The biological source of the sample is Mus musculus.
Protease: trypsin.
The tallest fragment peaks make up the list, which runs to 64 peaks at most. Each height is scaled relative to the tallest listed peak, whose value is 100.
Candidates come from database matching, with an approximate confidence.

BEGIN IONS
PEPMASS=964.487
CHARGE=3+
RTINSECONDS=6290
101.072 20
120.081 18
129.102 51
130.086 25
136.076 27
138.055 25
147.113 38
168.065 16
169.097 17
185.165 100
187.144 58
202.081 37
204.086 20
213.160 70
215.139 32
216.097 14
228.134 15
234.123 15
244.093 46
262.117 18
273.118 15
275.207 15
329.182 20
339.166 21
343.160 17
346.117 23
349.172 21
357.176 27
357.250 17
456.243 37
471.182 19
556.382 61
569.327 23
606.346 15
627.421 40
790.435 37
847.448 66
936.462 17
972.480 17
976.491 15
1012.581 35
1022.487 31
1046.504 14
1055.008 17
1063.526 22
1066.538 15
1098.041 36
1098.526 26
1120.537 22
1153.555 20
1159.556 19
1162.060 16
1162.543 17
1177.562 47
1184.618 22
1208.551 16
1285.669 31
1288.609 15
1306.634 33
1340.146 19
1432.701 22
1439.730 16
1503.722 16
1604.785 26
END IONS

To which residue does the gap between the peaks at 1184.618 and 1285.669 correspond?
Between the peaks lies a gap of 101.051, matching threonine (T), for which the residue mass is 101.048.

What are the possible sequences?
1. IVENLQSFNEITAM[+15.9949]TGDGVNDAPALKK (near certain)

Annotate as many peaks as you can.
Q immonium 101.072
F immonium 120.081
y1-H2O 129.102
y1-NH3 130.086
y1 147.113
a2 185.165
b2 213.160
y2 275.207
internal LQS 329.182
internal ENL-H2O 339.166
internal VEN 343.160
internal ENL 357.176
b4 456.243
y5 556.382
b5 569.327
y6 627.421
y19-NH3++ 972.480
y10 1012.581
y21++ 1098.041
y22-NH3++ 1153.555
y22++ 1162.060
y12 1184.618
y13 1285.669
y25++ 1340.146
y14 1432.701
y15 1503.722
y16 1604.785